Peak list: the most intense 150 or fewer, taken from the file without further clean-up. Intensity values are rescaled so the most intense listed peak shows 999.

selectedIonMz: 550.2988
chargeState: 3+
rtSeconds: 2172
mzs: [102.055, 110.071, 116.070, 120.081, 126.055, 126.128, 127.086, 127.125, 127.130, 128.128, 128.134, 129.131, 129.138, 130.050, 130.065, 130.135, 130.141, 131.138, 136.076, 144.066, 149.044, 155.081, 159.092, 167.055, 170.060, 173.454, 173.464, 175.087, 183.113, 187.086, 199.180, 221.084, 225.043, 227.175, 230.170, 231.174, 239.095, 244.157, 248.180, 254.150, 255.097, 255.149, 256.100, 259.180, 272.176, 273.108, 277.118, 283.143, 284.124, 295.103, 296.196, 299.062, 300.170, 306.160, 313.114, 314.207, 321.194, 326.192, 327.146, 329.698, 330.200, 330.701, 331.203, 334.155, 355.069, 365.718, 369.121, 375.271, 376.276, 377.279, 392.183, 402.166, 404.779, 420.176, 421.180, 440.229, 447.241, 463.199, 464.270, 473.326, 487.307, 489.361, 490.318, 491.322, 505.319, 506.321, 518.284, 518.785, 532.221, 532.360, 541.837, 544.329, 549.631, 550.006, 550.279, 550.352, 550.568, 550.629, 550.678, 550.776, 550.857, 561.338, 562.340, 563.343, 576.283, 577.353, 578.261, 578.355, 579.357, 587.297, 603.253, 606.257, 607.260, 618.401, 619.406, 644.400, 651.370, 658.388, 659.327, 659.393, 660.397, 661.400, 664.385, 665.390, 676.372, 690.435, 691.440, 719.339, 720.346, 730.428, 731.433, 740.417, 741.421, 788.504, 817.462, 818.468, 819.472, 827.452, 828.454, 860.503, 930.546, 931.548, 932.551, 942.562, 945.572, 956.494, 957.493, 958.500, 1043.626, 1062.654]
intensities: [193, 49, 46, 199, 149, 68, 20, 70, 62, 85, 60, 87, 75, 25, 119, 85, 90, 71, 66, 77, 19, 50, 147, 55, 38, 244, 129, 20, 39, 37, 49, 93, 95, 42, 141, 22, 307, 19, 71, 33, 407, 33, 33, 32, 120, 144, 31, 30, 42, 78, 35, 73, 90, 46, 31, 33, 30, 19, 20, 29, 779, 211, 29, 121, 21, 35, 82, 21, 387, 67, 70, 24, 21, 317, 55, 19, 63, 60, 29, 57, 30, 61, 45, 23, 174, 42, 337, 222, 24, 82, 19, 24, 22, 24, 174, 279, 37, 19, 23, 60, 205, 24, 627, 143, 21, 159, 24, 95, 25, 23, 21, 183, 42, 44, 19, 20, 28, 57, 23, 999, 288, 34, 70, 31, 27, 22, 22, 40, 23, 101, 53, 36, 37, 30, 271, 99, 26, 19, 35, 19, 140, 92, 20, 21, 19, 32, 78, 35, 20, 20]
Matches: {"[Acetyl]-TEFWLISAPGEK[TMT6plex]": 0.99}
Monoisotopic mass: 1647.8711 Da | Error: +2.1 ppm | Backbone bonds with an ion: 11 of 11 | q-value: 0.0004 | Taxon: Homo sapiens | Measured neutral mass: 1647.875 Da | Stretches of unproven order: none
Peaks accounted for: 102.06: imm E, 116.07: a1, 120.08: imm F, 126.13: reporter ion, 127.09: internal-PG-CO, 127.13: reporter ion, 127.13: reporter ion, 128.13: reporter ion, 128.13: reporter ion, 129.13: reporter ion, 129.14: reporter ion, 130.14: reporter ion, 130.14: reporter ion, 131.14: reporter ion, 144.07: b1, 155.08: internal-PG, 159.09: imm W, 199.18: internal-LI-CO, 227.18: internal-LI, 230.17: whole tag, 231.17: whole tag isotope, 244.16: y2-H2O²⁺, 255.10: b2-H2O, 256.10: b2-H2O isotope, 272.18: internal-WL-CO, 273.11: b2, 277.12: internal-EF, 284.12: internal-PGE, 296.20: internal-LIS-H2O, 300.17: internal-WL, 306.16: internal-FW-CO, 314.21: internal-LIS, 321.19: y4-H2O²⁺, 330.20: y4²⁺, 330.70: y4²⁺ isotope, 331.20: y4²⁺ 2nd isotope, 334.16: internal-FW, 365.72: y5²⁺, 376.28: y1, 377.28: y1 isotope, 392.18: a3, 402.17: b3-H2O, 420.18: b3, 421.18: b3 isotope, 447.24: internal-FWL, 463.20: internal-EFW, 487.31: y2-H2O, 505.32: y2, 506.32: y2 isotope, 544.33: y3-H2O, 562.34: y3, 563.34: y3 isotope, 576.28: internal-EFWL, 578.26: a4, 606.26: b4, 607.26: b4 isotope, 659.39: y4, 660.40: y4 isotope, 661.40: y4 2nd isotope, 719.34: b5, 720.35: b5 isotope, 730.43: y5, 731.43: y5 isotope, 817.46: y6, 818.47: y6 isotope, 819.47: y6 2nd isotope, 930.55: y7, 931.55: y7 isotope, 932.55: y7 2nd isotope, 1043.63: y8

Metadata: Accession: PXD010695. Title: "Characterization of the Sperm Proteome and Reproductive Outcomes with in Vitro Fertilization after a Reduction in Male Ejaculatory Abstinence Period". The material is from Homo sapiens. Sample conditions: material: sperm from semen; clinical group: normal. Protease used: trypsin. Instrument: Orbitrap Fusion; fragmentation: HCD.